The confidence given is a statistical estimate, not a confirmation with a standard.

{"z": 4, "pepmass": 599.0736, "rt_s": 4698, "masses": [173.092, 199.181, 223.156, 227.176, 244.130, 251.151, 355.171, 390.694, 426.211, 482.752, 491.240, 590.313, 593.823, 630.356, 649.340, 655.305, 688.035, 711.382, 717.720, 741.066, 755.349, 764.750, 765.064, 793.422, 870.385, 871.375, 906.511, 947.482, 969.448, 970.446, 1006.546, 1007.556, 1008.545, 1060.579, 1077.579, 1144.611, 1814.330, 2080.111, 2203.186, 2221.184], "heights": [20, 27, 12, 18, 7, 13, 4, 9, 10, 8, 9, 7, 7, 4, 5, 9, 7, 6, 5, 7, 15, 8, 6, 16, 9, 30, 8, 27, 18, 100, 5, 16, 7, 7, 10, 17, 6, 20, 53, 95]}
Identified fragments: 630.36 y5, 793.42 y6 +Y, 906.51 y7 +L, 1007.56 y8 +T, 1144.61 y9 +H, 2221.18 y20, 741.07 y20^3+, 764.75 y21^3+ +A, 173.09 b2 +TA, 244.13 b3 +A, 2203.19 y20-H2O
Likeliest peptide: TAAAADRTGHALLHTLYQQNLK
Conf.: 0.90
Calculated mass: 2392.2611 Da | Matched intensity: 37% | Precursor neutral mass: 2392.265 Da

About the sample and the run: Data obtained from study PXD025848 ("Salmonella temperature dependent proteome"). Sample from Salmonella enterica subsp. enterica serovar Typhimurium str. 14028S. The study examines how Salmonella Typhimurium adapts its proteome to growth outside the host, combining nutrient-rich (LB) or minimal (PCN) medium with growth temperatures from 8 °C to 37 °C. Whole-cell lysates of wild-type cultures at late-log phase were analysed by label-free quantification, with three biological replicates per condition. Each lower temperature was compared with 37 °C in the same medium. The sample: strain: 14028s (NCTC 12023); genotype: wild type; material: whole cell lysate; treatment: growth temperature 20 °C; medium: LB medium. Proteins were cut into peptides with trypsin. Instrument = Q Exactive.